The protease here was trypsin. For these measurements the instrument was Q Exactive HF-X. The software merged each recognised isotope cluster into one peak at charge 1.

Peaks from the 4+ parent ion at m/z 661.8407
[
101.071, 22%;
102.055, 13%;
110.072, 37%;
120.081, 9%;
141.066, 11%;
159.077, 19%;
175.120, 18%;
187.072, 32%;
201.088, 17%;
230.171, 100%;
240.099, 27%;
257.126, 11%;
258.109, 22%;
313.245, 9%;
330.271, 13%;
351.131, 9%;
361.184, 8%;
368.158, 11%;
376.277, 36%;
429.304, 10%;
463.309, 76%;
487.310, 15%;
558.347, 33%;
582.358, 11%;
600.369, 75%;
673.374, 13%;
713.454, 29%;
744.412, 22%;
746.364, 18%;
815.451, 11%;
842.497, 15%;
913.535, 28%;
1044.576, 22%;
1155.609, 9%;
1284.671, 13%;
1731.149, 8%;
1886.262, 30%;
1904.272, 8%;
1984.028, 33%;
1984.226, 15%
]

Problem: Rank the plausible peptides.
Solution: ADAEK(+229.16)AQEQQQQM(+15.99)AELHSK(+229.16), 0.99

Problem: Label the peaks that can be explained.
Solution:
376.277 → y1
463.309 → y2
600.369 → y3
713.454 → y4
842.497 → y5
913.535 → y6
187.072 → b2
258.109 → b3
744.412 → b5
815.451 → b6
582.358 → y3-H2O
240.099 → b3-H2O
159.077 → a2
201.088 → int AE
257.126 → int QQ
429.304 → int K(+229.16)A
487.310 → int EK(+229.16)
558.347 → int AEK(+229.16)
673.374 → int DAEK(+229.16)
101.071 → Q immonium
102.055 → E immonium
110.072 → H immonium
230.171 → cleaved tag

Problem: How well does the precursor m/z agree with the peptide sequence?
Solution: Calculated m/z: 661.8405; error: +0.3 ppm.

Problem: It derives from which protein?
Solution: Ribosome-binding protein 1 (RRBP1, Q9P2E9), residues 903 to 921.